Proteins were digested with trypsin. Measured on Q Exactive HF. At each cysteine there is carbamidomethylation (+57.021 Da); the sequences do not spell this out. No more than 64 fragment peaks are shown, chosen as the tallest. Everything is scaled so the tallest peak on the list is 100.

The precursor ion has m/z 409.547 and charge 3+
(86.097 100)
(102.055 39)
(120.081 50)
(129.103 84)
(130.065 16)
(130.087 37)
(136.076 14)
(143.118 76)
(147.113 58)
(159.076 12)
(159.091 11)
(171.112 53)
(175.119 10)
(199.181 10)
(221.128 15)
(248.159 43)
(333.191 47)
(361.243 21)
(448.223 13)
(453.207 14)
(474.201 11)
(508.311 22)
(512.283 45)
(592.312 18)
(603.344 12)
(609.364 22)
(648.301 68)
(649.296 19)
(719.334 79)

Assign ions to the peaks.
y1 (147.113) | y2 (248.159) | y3 (361.243) | y4 (508.311) | y5 (609.364) | b7 (719.334) | y1-H2O (129.103) | y1-NH3 (130.087) | imm(L/I) (86.097) | imm(E) (102.055) | imm(F) (120.081)

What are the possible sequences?
KDGSTETFLTK
Reliability: 99%

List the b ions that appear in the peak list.
b7.